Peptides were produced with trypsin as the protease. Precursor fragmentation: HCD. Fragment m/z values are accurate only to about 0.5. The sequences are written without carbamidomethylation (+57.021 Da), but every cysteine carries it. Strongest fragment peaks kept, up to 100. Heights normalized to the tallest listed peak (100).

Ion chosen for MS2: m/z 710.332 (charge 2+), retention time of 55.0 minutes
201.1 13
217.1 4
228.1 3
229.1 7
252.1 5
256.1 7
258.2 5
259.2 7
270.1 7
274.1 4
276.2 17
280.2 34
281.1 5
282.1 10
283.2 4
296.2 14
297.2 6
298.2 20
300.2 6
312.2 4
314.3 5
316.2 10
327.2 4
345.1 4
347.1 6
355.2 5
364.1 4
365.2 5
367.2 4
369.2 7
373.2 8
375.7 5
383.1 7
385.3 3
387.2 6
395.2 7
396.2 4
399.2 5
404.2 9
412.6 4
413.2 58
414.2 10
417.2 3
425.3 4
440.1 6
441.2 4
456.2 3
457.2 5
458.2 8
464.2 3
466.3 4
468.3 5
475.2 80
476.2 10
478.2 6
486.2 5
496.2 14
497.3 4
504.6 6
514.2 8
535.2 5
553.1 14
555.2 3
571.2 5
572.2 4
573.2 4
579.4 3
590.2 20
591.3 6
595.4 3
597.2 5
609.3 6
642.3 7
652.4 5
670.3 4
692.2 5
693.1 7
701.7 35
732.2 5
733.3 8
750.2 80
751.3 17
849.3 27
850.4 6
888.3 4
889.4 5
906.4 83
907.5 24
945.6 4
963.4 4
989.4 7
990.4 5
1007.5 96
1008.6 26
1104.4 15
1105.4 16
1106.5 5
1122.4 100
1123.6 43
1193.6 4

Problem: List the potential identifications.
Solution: PSIDTGVCDAQTR - 0.99

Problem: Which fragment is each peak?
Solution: y10 = 1122.4 | y9 = 1007.5 | y8 = 906.4 | y4 = 475.2 | y6 = 750.2 | b4 = 413.2 | y10 M+1 = 1123.6 | precursor-H2O^2 = 701.7 | b3-H2O = 280.2 | y7 = 849.3 | y9 M+1 = 1008.6 | y8 M+1 = 907.5 | b3 = 298.2 | y5 = 590.2 | y2 = 276.2 | y6 M+1 = 751.3 | y10-NH3 = 1105.4 | y10-H2O = 1104.4 | b5-H2O = 496.2 | b4 M+1 = 414.2 | y4 M+1 = 476.2 | y3 = 404.2 | y4-NH3 = 458.2 | y6-NH3 = 733.3 | b5 = 514.2 | a3 = 270.1 | b4-H2O = 395.2 | a7 = 642.3 | y9-H2O = 989.4 | y7 M+1 = 850.4 | y5 M+1 = 591.3 | y10-NH3 M+1 = 1106.5 | b6 = 571.2 | y2-H2O = 258.2 | b7-H2O = 652.4 | y4-H2O = 457.2 | a5 = 486.2 | b7 = 670.3 | b5-H2O M+1 = 497.3 | y8-H2O = 888.3 | a4 = 385.3